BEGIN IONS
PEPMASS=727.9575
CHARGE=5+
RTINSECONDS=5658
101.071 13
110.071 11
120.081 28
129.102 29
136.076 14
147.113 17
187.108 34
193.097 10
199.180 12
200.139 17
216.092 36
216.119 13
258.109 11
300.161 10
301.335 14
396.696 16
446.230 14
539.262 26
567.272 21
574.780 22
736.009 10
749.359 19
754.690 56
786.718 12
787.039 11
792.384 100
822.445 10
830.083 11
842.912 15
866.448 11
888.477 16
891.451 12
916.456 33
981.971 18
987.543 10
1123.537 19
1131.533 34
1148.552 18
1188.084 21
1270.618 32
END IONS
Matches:
1) NLMHAPQVADAILGNQMFTHYDRAHIAQLCEK (90%)
Modified residues: none
Elemental formula: C158H247N47O46S3
Precursor error: -2.3 ppm
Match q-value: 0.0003
Neutral mass: 3634.751 Da
Specificity: one end was not made by the enzyme
Order not fixed by the main ion series: N1-A5, P6-Q7, A9-D10, G14-Q16, T19-E31
Assigned peaks: 101.071 Q immonium | 110.071 H immonium | 120.081 F immonium | 129.102 y_1-H2O | 136.076 Y immonium | 147.113 y_1 | 200.139 a_2 | 258.109 internal ADA | 396.696 b_7++ | 446.230 b_8++ | 539.262 b_10++ | 567.272 b_5 | 574.780 b_11++ | 754.690 y_19+++ | 792.384 b_7 | 830.083 y_21+++ | 842.912 y_14++ | 891.451 b_8 | 916.456 y_15++ | 981.971 y_16++ | 1131.533 y_19++ | 1148.552 b_11 | 1188.084 y_20++

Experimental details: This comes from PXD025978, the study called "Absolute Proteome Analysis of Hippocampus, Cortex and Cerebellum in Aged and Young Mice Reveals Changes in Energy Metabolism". The material is from Mus musculus. Experimental condition: strain: C57BL/10J; extract: SDS lysate, MED FASP LysC and trypsin digest. The proteins had been digested by trypsin. Tandem mass spectra were obtained on Q Exactive HF by means of HCD fragmentation.